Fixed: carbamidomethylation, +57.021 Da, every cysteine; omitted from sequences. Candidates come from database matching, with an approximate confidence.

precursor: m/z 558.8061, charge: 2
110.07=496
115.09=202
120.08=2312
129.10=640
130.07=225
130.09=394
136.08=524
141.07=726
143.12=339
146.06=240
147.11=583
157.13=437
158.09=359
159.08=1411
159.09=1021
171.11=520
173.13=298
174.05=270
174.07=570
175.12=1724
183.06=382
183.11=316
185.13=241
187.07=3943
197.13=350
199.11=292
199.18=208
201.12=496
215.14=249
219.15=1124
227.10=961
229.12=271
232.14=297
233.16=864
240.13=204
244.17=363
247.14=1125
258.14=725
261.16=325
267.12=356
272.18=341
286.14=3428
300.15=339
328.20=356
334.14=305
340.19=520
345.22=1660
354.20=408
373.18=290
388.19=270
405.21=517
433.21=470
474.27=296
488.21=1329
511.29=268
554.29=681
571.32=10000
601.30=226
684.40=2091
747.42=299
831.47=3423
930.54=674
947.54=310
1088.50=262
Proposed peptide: GEVFIPELGR
Probability correct: 0.99
Elemental formula: C51H81N13O15
Monoisotopic mass: 1115.5975 Da
Cleavages seen: 8 of 9
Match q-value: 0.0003
Neutral mass: 1115.598 Da
Interpreted peaks:
175.12,y1
232.14,y2
345.22,y3
474.27,y4
571.32,y5
684.40,y6
831.47,y7
930.54,y8
187.07,b2
286.14,b3
433.21,b4
158.09,y1-NH3
328.20,y3-NH3
554.29,y5-NH3
159.08,a2
258.14,a3
405.21,a4
143.12,int LG-CO
171.11,int LG
199.11,int PE-CO
201.12,int EV-CO
219.15,int VF-CO
227.10,int PE
229.12,int EV
233.16,int FI-CO
247.14,int VF
261.16,int FI
300.15,int ELG
340.19,int IPE
120.08,immonium F

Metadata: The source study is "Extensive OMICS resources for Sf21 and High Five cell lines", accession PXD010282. The study's record names Spodoptera frugiperda and Trichoplusia ni. Enzyme used for proteolysis: trypsin. The peak lists were processed by MaxQuant, which moves fragments of known charge to their 1+ m/z.